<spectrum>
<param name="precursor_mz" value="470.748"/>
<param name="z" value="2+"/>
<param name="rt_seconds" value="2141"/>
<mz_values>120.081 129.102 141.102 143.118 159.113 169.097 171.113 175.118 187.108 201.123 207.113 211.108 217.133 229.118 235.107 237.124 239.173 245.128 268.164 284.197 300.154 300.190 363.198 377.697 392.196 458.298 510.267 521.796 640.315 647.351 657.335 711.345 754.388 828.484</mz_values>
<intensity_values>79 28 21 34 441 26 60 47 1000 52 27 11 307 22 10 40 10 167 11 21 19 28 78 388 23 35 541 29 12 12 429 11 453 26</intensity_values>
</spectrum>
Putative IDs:
1. SVPFFSTR (prob. 0.99)
Modifications: none
Formula: C44H65N11O12
Monoisotopic mass: 939.4814 Da
Order not fixed by the main ion series: S1-V2, S6-T7
Peak identities: 120.081 imm. F, 159.113 a2, 169.097 b2-H2O, 175.118 y1, 187.108 b2, 207.113 FS-CO internal, 217.133 PF-CO internal, 235.107 FS internal, 245.128 PF internal, 363.198 y3, 377.697 y6++, 392.196 PFF internal, 510.267 y4, 657.335 y5, 754.388 y6

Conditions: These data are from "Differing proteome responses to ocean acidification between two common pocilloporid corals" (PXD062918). Sampled organism(s): Stylophora pistillata. Sample conditions: material: whole body tissue; treatment: seawater pCO2 ~940 ppm; time: 62 days; medium: seawater at 28 C; method: Q Exactive HF, label-free. The enzyme used for digestion was trypsin. For these spectra the fragmentation method was HCD.